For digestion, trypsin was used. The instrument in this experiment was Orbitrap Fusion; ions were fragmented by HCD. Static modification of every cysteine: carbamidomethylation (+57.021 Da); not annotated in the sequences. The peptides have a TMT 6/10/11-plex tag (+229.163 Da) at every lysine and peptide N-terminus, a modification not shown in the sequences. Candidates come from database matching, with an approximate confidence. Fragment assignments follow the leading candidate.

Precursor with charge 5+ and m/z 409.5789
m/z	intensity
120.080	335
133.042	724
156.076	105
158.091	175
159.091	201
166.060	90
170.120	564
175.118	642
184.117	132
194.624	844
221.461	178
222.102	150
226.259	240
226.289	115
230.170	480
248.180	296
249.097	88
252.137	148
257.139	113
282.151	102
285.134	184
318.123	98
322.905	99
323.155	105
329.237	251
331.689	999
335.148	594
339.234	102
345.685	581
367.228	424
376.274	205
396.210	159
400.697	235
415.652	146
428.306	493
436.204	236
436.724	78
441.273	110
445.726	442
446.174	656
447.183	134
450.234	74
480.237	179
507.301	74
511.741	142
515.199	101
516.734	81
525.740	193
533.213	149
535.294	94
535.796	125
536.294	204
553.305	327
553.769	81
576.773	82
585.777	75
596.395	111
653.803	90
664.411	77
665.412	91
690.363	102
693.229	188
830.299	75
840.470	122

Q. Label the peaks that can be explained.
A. 175.118 y1 +R; 335.148 y2 +C; 367.228 b1 +H; 184.117 b1²⁺; 553.305 b2 +W; 690.363 b3 +H; 345.685 b3²⁺; 445.726 b5²⁺ +EA; 525.740 b6²⁺ +C; 158.091 y1-NH3; 318.123 y2-NH3; 533.213 y4-NH3; 830.299 y6-NH3; 415.652 y6-NH3²⁺; 535.294 b2-H2O; 436.724 b5-H2O²⁺; 516.734 b6-H2O²⁺; 339.234 a1; 120.080 immonium F; 133.042 immonium C(cam); 159.091 immonium W; 230.170 whole tag

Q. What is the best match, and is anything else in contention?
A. HWHEACFHCSQCR
Certainty: 99%